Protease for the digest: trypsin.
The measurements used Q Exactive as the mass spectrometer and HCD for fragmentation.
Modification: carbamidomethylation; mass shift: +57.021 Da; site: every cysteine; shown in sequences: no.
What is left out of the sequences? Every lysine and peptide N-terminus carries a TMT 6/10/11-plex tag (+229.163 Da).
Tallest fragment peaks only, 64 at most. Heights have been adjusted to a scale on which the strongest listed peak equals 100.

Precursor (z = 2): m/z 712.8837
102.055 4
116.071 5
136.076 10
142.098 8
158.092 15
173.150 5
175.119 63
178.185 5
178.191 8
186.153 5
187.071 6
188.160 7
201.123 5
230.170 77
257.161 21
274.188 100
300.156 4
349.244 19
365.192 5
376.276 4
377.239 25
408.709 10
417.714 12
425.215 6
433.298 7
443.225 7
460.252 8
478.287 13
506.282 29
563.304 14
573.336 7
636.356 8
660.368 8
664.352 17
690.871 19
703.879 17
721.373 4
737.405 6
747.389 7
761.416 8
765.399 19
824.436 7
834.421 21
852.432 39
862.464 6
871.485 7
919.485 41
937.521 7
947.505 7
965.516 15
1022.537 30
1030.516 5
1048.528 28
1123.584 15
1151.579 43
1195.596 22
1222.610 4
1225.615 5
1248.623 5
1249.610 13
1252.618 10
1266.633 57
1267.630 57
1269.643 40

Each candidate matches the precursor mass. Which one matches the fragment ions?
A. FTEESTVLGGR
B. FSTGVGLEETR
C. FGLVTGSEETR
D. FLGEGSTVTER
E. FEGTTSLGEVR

Option E. b and y ion matches: 4 for A, 3 for B, 3 for C, 3 for D and 18 for E.

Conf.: high, 99%
Fragment matches:
  102.06 immonium E
  158.09 y1-NH3
  175.12 y1
  187.07 internal-EG
  201.12 internal-SL
  230.17 whole tag
  257.16 y2-NH3
  274.19 y2
  300.16 internal-LGE
  349.24 a1
  377.24 b1
  443.23 y4-NH3
  460.25 y4
  478.29 a2
  506.28 b2
  563.30 b3
  573.34 y5
  636.36 a4
  660.37 y6
  664.35 b4
  703.88 p-H2O++
  737.41 a5
  747.39 b5-H2O
  761.42 y7
  765.40 b5
  824.44 a6
  834.42 b6-H2O
  852.43 b6
  862.46 y8
  919.49 y9
  937.52 a7
  947.51 b7-H2O
  965.52 b7
  1022.54 b8
  1030.52 y10-H2O
  1048.53 y10
  1123.58 a9
  1151.58 b9